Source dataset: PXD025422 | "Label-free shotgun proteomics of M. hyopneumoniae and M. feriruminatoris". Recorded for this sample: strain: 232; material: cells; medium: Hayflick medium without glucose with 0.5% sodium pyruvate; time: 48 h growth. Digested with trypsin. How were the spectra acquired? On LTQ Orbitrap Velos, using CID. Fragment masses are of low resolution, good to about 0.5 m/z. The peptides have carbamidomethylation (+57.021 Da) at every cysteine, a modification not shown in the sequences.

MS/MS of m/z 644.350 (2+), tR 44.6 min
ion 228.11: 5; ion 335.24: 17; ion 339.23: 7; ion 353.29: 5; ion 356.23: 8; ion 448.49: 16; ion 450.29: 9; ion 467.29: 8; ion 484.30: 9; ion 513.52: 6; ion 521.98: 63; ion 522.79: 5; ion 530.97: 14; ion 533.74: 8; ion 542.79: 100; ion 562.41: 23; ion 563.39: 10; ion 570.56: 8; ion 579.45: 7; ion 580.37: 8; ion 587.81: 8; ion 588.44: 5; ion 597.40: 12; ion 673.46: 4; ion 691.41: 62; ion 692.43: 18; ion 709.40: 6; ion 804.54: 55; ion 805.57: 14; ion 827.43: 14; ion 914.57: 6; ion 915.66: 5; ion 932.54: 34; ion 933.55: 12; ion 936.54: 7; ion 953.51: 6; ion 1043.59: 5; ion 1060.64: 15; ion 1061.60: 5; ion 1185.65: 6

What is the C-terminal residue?
It is lysine (K).

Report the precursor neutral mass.
1286.685 Da [(m/z − 1.00728) × 2].

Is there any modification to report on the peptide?
No, none to report.

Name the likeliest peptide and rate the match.
- LNQQIENLSTK | 99%

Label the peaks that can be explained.
b2 (228.11) | y3 (335.24) | b3-NH3 (339.23) | b3 (356.23) | y4 (448.49) | b4-NH3 (467.29) | b4 (484.30) | y9-H2O++ (521.98) | y9++ (530.97) | y5 (562.41) | y5 isotope (563.39) | b5-H2O (579.45) | b5-NH3 (580.37) | y10++ (587.81) | b5 (597.40) | y6-H2O (673.46) | y6 (691.41) | y6 isotope (692.43) | b6-NH3 (709.40) | y7 (804.54) | y7 isotope (805.57) | y8-H2O (914.57) | y8 (932.54) | y8 isotope (933.55) | b8-NH3 (936.54) | b8 (953.51) | y9-NH3 (1043.59) | y9 (1060.64) | y9 isotope (1061.60)

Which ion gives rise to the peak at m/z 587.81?
The annotation at m/z 587.81 is y10++, which stands for the last 10 residues (NQQIENLSTK), charge 2+.

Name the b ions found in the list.
b2, b3, b4, b5 and b8.

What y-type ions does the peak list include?
y3, y4, y5, y6, y7, y8, y9 and y10.

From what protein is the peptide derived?
Protein p97 cilium adhesin (P97, Q601L9, Mesomycoplasma hyopneumoniae), residues 180 to 190.